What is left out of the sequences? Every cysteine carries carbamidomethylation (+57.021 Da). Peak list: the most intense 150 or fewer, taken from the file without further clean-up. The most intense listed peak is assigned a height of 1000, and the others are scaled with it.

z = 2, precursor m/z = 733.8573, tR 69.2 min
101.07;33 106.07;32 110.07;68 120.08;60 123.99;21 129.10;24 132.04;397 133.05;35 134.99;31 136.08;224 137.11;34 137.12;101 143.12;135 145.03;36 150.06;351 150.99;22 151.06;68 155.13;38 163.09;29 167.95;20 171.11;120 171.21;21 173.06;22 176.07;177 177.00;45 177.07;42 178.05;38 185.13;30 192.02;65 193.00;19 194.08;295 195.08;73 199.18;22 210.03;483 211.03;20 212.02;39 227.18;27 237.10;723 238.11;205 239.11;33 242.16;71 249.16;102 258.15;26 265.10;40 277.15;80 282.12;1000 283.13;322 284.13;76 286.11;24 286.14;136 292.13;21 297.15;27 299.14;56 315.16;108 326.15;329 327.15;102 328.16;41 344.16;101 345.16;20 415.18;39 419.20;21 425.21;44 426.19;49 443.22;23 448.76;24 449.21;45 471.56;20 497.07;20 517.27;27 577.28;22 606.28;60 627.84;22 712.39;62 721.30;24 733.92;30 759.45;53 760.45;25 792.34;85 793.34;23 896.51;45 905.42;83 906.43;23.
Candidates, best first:
1. GDIYLLADYQCK(+8) (0.90)
Modifications: a heavy SILAC label on K12 | Chemical formula: C59[13C]6H99N13[15N]2O21S | Theoretical neutral mass: 1465.7003 Da | Mass error: -0.1 ppm | Explained intensity: 15% | Cleavages seen: 10 of 11 | Protein match: Inhibitor of Bruton tyrosine kinase (IBTK, Q9P2D0) | Measured neutral mass: 1465.700 Da
Peak assignments: 155.13 = y1, 315.16 = y2, 443.22 = y3, 606.28 = y4, 721.30 = y5, 792.34 = y6, 905.42 = y7, 173.06 = b2, 286.14 = b3, 449.21 = b4, 137.12 = y1-H2O, 297.15 = y2-H2O, 425.21 = y3-H2O, 426.19 = y3-NH3, 258.15 = a3, 101.07 = imm Q, 136.08 = imm Y, 793.34 = y6 13C, 906.43 = y7 13C

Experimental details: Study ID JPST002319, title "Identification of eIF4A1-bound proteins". The sample derives from Homo sapiens. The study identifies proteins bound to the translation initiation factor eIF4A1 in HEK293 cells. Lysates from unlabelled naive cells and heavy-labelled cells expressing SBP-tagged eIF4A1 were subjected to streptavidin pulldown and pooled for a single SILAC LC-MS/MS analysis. The sample: strain: HEK293; material: cells; extract: streptavidin pulldown; silac mix: light naive cells vs heavy SBP-tagged eIF4A1-expressing cells. Cleavage enzyme: trypsin. The instrument was Q Exactive.